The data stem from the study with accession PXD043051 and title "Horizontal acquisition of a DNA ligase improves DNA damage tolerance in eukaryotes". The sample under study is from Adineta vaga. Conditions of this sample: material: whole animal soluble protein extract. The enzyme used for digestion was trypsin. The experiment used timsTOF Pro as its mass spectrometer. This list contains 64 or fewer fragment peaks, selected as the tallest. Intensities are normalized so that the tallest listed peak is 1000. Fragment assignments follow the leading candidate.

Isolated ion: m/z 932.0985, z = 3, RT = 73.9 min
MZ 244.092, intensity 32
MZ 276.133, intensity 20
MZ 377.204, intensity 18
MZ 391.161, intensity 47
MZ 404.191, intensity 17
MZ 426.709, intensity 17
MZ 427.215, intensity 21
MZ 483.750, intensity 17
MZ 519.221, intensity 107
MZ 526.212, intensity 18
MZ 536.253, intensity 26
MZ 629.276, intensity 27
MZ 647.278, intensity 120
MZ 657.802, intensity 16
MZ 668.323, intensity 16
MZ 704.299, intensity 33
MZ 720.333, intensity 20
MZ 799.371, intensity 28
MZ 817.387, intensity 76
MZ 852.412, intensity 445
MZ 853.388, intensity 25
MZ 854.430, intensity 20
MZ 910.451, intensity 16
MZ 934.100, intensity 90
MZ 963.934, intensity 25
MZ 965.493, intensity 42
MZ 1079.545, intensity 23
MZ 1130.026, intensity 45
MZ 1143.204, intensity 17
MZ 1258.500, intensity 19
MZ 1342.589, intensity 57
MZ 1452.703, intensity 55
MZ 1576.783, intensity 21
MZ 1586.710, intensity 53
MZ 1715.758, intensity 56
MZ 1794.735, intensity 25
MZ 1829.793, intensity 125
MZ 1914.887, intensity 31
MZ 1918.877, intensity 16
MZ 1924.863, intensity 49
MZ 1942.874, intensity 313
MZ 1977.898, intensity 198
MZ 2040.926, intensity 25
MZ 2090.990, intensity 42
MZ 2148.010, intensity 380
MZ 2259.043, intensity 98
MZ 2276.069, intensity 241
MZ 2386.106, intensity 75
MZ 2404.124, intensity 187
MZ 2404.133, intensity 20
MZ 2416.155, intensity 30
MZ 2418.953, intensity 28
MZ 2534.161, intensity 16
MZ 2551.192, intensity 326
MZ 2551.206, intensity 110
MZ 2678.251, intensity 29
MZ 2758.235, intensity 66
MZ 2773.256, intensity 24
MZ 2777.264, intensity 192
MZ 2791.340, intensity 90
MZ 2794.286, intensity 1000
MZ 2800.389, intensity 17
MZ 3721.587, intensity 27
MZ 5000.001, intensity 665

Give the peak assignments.
377.204,y3 +TEK
668.323,y5 +YQ
852.412,y7 +PS
426.709,y7²⁺
965.493,y8 +L
1079.545,y9 +N
1452.703,y12 +PFE
1977.898,y16
2090.990,y17 +I
2148.010,y18 +G
2276.069,y19 +Q
2404.124,y20 +Q
2551.192,y21 +F
244.092,b2 +DQ
391.161,b3 +F
519.221,b4 +Q
647.278,b5 +Q
704.299,b6 +G
817.387,b7 +I
1342.589,b11
1586.710,b13 +PF
1715.758,b14 +E
1829.793,b15 +N
1942.874,b16 +L
2259.043,y19-NH3
1130.026,y19-NH3²⁺
2386.106,y20-H2O
2534.161,y21-NH3
799.371,b7-H2O
1924.863,b16-H2O
1914.887,a16
2794.286,prec
276.133,int(QF)
404.191,int(QFQ)
526.212,int(IC[+57.0215]DH)

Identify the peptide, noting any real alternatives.
DQFQQGIC[+57.0215]DHLPFENLPSYQTEK
ID confidence: 99%
Competing matches: none